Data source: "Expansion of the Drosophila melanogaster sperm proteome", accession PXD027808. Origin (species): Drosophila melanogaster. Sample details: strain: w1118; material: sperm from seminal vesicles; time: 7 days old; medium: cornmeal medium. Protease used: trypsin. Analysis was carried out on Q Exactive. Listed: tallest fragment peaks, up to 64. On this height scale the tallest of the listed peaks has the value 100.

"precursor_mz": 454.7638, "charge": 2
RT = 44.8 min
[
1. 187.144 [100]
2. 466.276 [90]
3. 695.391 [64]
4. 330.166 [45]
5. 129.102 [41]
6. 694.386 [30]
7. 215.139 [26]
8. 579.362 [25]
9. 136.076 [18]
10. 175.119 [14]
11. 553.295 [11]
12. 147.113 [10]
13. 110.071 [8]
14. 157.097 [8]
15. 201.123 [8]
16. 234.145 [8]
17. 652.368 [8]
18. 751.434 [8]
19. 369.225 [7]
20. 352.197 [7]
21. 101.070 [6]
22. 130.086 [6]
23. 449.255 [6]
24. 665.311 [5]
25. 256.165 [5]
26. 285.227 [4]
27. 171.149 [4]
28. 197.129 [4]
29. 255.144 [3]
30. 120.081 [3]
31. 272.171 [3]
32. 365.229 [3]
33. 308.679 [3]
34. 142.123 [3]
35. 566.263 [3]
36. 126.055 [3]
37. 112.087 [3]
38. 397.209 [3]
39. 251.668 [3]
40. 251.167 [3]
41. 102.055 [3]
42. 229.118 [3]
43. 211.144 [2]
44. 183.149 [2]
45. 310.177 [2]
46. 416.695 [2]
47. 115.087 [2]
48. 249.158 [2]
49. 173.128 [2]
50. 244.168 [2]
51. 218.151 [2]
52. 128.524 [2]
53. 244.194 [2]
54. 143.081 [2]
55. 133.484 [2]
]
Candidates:
1) GVVVGVYSK via the M+1 peak	40%
2) TLLDKYR	10%
The fragments do not clearly separate these candidates.
Peak labels for the first candidate:
- 147.113: y1
- 234.145: y2
- 397.209: y3
- 553.295: y5
- 652.368: y6
- 751.434: y7
- 157.097: b2
- 256.165: b3
- 130.086: y1-NH3
- 129.102: a2
- 136.076: immonium Y